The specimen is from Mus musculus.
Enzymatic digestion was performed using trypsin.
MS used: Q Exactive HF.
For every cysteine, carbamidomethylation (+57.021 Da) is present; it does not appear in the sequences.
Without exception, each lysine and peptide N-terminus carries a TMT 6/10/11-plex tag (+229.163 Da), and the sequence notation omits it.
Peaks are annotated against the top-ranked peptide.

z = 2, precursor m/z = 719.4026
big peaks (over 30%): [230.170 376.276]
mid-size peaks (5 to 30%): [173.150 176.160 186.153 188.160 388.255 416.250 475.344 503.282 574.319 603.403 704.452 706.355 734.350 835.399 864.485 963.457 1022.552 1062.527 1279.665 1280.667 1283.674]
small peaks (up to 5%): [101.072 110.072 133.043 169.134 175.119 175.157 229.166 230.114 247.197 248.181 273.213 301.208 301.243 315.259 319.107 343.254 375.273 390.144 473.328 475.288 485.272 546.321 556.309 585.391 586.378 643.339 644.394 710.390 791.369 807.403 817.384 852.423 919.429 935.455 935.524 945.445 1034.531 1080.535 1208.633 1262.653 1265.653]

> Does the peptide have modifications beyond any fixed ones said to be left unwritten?
No reportable modification.

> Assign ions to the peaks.
y1 at 376.276, y2 at 475.344, y3 at 603.403, y4 at 704.452, y5 at 864.485, y6 at 935.524, y7 at 1022.552, b1 at 416.250, b2 at 503.282, b3 at 574.319, b4 at 734.350, b5 at 835.399, b6 at 963.457, b7 at 1062.527, y3-H2O at 585.391, y3-NH3 at 586.378, b2-H2O at 485.272, b3-H2O at 556.309, b5-H2O at 817.384, b6-H2O at 945.445, a1 at 388.255, a2 at 475.288, a3 at 546.321, a4 at 706.355, a5 at 807.403, a7 at 1034.531, parent-H2O²⁺ at 710.390, internal TQ at 230.114, internal SAC at 319.107, internal CTQ at 390.144, Q immonium at 101.072, C(cam) immonium at 133.043, intact tag at 230.170

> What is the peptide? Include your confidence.
WSACTQVK - 99%

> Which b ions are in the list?
b1, b2, b3, b4, b5, b6 and b7.

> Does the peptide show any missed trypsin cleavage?
Missed sites: 0.

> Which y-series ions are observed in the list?
y1, y2, y3, y4, y5, y6 and y7.